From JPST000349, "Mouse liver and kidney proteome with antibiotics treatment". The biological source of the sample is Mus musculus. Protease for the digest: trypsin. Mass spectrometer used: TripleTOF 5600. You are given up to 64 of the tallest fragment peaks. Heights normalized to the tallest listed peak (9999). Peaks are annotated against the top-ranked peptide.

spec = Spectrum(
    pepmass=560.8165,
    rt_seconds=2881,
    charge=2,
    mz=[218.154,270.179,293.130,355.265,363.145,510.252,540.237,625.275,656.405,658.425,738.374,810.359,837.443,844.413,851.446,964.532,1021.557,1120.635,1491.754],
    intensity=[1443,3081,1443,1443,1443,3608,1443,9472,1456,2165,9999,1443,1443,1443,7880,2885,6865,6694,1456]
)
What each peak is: y2 at 218.15 | b3 at 270.18 | y4 at 510.25 | y5 at 625.28 | y6 at 738.37 | y7 at 851.45 | y8 at 964.53 | y9 at 1021.56
Candidate: VGLLLDYEAK [confident, 99%]
Molecular formula: C52H85N11O16
Calculated mass: 1119.6176 Da
Mass error: +0.8 ppm
Share of listed intensity explained: 67%
Precursor neutral mass: 1119.618 Da
Order not shown by the fragments: Y7-E8, A9-K10